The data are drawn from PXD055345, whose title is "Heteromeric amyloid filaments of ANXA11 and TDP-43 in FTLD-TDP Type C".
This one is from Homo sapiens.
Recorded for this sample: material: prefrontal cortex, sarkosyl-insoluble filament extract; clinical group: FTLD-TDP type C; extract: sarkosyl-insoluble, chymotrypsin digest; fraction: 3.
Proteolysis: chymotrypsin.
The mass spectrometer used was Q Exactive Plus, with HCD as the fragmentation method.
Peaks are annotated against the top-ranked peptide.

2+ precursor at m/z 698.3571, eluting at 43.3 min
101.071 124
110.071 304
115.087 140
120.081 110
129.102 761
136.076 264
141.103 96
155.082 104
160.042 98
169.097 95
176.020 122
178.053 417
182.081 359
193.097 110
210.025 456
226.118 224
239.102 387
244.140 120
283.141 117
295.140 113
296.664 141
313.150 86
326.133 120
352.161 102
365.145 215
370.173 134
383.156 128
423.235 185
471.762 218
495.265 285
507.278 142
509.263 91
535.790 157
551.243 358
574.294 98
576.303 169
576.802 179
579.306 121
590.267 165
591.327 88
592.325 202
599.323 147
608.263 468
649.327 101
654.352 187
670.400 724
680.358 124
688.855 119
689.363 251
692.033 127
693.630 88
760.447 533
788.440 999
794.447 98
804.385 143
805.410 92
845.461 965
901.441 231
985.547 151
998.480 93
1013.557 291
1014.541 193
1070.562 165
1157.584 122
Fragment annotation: y1 +Y 182.08, y2 +G 239.10, y3 +S 326.13, y4 +G 383.16, y6 +PA 551.24, y7 +G 608.26, y9 +PV 804.39, y10 +P 901.44, y11 +P 998.48, b2 +SR 244.14, b5 +GPP 495.27, b6 +P 592.33, b7 +P 689.36, b8 +V 788.44, b9 +G 845.46, b9^2 423.24, b10^2 +P 471.76, b11 +A 1013.56, b11^2 507.28, b12 +G 1070.56, b12^2 535.79, b13^2 +S 579.31, y4-H2O 365.15, a8 760.45, int PA-CO 141.10, int GP 155.08, int PA 169.10, int GPA 226.12, int GPAG 283.14, int PAGS 313.15, int PAGSG 370.17, imm(Y) 136.08
Peptide matches:
1. SRGPPPPVGPAGSGY (confidence 0.99)
Modified residues: none; Monoisotopic mass: 1394.6943 Da; Error: +3.9 ppm; Intensity explained: 58%; Backbone bonds with an ion: 12 of 14; Protein: Cyclin-G-associated kinase (GAK, O14976); Residues: 344-358; Species: Homo sapiens; Measured neutral mass: 1394.700 Da; Order taken from the database: S1-R2, G3-P4